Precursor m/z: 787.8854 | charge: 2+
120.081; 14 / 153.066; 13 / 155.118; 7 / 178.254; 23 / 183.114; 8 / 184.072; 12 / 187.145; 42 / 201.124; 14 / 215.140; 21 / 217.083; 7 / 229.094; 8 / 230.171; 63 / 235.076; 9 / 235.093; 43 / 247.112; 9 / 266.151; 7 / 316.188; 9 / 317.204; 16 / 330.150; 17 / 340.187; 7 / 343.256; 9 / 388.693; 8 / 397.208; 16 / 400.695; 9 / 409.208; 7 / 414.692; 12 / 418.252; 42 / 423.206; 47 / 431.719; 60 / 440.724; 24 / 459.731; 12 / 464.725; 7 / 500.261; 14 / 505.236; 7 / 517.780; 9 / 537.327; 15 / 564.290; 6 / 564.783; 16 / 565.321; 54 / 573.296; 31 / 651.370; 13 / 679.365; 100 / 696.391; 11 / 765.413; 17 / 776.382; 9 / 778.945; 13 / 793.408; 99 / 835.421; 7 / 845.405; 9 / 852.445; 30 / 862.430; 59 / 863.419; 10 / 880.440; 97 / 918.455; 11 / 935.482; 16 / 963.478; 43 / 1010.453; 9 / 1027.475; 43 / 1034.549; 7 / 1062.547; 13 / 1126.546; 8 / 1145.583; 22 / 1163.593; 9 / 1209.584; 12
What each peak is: y2 +TD 235.093, y9 1010.453, b1 +(tmt)-S 317.204, b2 +T 418.252, b3 +F 565.321, b4 +N 679.365, b5 +N 793.408, b6 +S 880.440, b7 +M(ox) 1027.475, b8 +V 1126.546, y2-18 217.083, b5-17 776.382, b6-18 862.430, b6-17 863.419, b7-64 963.478, b8-64 1062.547, b9-64 1163.593, b9-18 1209.584, a3 537.327, a4 651.370, a5 765.413, a6 852.445, int(VT-18) 183.114, int(TI-28) 187.145, int(VT) 201.124, int(TI) 215.140, int(NN) 229.094, int(SM(ox)) 235.076, int(M(ox)V) 247.112, int(TIT) 316.188, F immonium 120.081, intact tag 230.171
Peptide call: (tmt)-STFNNSM(ox)VTITD
Confidence: 99%
Lower-ranked matches: none
Mods: a TMT 6/10/11-plex tag on the N-terminus and oxidation on M7; Chemical formula: C63[13C]4H108N15[15N]O25S; Bonds covered: 9 of 11; Protein match: Small ribosomal subunit protein uS11 (rpsK, B8G1Z2); Taxon: Desulfitobacterium hafniense; Neutral mass: 1573.756 Da; Peptide ends: one end was not made by the enzyme; Order taken from the database: T9-I10, T11-D12

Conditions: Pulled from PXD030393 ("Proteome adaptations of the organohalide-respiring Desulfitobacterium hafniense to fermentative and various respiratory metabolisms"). The sample was sourced from Desulfitobacterium hafniense DCB-2. The proteins had been digested by trypsin. Instrument: Orbitrap Fusion Lumos, HCD.